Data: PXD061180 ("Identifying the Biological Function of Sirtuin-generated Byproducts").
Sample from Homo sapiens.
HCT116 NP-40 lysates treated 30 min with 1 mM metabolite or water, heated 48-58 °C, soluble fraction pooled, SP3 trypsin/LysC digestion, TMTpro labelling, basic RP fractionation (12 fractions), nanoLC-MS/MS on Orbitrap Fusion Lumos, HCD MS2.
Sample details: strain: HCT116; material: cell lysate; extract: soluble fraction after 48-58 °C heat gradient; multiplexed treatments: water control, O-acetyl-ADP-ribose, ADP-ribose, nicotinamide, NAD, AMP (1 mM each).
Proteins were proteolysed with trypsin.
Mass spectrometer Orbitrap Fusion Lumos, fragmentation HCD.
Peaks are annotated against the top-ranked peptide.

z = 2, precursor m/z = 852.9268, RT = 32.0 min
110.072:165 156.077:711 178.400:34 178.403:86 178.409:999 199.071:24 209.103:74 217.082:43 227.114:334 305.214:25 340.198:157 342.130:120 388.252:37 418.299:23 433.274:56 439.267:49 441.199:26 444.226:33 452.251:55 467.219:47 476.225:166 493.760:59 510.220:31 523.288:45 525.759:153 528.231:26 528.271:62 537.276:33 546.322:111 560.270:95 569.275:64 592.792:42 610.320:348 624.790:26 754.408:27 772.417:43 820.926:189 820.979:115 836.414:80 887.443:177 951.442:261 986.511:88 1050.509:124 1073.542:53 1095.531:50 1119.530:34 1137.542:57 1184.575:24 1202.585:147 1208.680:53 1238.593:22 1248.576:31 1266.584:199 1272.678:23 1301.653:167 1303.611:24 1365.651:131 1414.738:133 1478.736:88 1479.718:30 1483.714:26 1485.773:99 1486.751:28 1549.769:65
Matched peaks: y_1 = 156.077, y_2 = 227.114, y_3 = 340.198, y_4 = 439.267, y_7 = 754.408, y_10 = 1095.531, b_1 = 452.251, b_2 = 523.288, b_3 = 610.320, b_5 = 836.414, b_6 = 951.442, b_7 = 1050.509, b_8 = 1137.542, b_9 = 1266.584, b_10 = 1365.651, b_11 = 1478.736, b_12 = 1549.769, y_2-H2O = 209.103, b_3-CH4SO = 546.322, b_5-CH4SO = 772.417, b_6-CH4SO = 887.443, b_7-CH4SO = 986.511, b_8-CH4SO = 1073.542, b_8-H2O = 1119.530, b_9-CH4SO = 1202.585, b_9-H2O = 1248.576, b_10-CH4SO = 1301.653, b_11-CH4SO = 1414.738, b_12-CH4SO = 1485.773, a_9 = 1238.593, p-CH4SO²⁺ = 820.926, int(SE-H2O) = 199.071, int(SE) = 217.082, int(PED) = 342.130, int(PEDV) = 441.199, int(PEDVS) = 528.231, H immonium = 110.072, intact tag = 305.214
Peptide: [TMTpro]-M[Oxidation]ASPEDVSEVLAH
Certainty: firm, 99%
Chemical formula: C66[13C]7H118N16[15N]2O26S | Theoretical neutral mass: 1703.8361 Da | Intensity explained: 66% | Backbone bonds with an ion: 11 of 12 | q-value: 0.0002 | Protein match: F-actin-uncapping protein LRRC16A (CARMIL1, Q5VZK9) | Residues: 97-109 | Protein's organism: Homo sapiens | Peptide ends: one end was not made by the enzyme